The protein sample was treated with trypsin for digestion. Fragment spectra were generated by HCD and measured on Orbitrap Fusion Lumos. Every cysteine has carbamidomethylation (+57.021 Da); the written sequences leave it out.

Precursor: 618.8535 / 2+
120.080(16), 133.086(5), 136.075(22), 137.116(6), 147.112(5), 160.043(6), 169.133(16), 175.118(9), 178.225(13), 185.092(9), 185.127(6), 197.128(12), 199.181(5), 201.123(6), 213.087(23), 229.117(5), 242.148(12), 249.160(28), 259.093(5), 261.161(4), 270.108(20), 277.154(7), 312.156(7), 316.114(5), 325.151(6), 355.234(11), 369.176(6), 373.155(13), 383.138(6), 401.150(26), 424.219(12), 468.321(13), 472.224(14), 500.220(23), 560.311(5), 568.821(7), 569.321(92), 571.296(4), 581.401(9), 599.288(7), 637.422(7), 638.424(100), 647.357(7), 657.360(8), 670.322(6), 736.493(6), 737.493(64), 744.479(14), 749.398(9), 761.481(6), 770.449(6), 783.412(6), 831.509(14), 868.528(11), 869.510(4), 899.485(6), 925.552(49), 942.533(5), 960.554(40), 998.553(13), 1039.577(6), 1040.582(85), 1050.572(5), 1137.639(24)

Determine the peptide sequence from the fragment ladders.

The precursor's neutral mass is 1235.692 Da, given m/z 618.8535 and charge 2+.

Take water plus a proton (19.018) as the start and read the y series from the C-terminus:
y1 185.127: +166.109 = R(+10.01)
y2 242.148: +57.021 = G
y3 355.234: +113.086 = L/I
y4 468.321: +113.087 = L/I
y5 581.401: +113.080 = L/I
y6 638.424: +57.023 = G
y7 737.493: +99.069 = V
y8 868.528: +131.035 = M
y9 925.552: +57.024 = G
y10 1040.582: +115.030 = D
y11 1137.639: +97.057 = P
MH+ minus the last y ion: 99.06 = V

b ions in order from the N-terminus, measured from a proton (1.007):
b2 197.128: +196.121 = a gap (could be P + V, in either order)
b3 312.156: +115.028 = D
b4 369.176: +57.020 = G
b5 500.220: +131.044 = M
b6 599.288: +99.068 = V

Assigned peptide VPDGMVGLIIGR[Label:13C(6)15N(4)], theoretical mass 1235.694 Da. The steps do not tell L from I, so the letters chosen there are not shown by the ladders.

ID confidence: confident
Explained peaks:
185.127: y1
242.148: y2
355.234: y3
468.321: y4
581.401: y5
638.424: y6
737.493: y7
868.528: y8
925.552: y9
1040.582: y10
1137.639: y11
569.321: y11^2+
197.128: b2
312.156: b3
369.176: b4
500.220: b5
599.288: b6
560.311: y11-H2O^2+
169.133: a2
472.224: a5
185.092: internal-PD-CO
213.087: internal-PD
270.108: internal-PDG
401.150: internal-PDGM